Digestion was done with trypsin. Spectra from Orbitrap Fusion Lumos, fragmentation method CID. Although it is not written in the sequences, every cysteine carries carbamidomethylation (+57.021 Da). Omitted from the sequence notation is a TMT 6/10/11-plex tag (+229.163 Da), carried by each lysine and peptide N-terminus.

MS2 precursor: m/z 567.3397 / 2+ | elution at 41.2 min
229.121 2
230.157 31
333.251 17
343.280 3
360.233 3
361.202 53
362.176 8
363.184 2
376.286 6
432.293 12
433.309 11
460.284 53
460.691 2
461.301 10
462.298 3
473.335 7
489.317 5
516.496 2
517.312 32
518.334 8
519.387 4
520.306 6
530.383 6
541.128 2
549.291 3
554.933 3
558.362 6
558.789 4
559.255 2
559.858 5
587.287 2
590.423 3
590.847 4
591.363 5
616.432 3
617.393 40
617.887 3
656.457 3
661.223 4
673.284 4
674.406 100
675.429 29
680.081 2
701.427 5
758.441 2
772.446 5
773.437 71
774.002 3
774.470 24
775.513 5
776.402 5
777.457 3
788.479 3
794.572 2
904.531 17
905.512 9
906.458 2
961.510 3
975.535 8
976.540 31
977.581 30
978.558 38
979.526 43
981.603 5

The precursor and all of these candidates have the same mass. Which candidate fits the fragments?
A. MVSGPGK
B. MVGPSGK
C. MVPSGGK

B. Count the b and y ions that match: 5 for A, 7 for B and 5 for C.

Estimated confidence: very high
What each peak is:
| m/z | ion |
|---|---|
| 361.202 | b_1 |
| 376.286 | y_1 |
| 432.293 | a_2 |
| 433.309 | y_2 |
| 460.284 | b_2 |
| 489.317 | a_3 |
| 517.312 | b_3 |
| 558.362 | precursor-H2O++ |
| 617.393 | y_4 |
| 674.406 | y_5 |
| 758.441 | b_6 |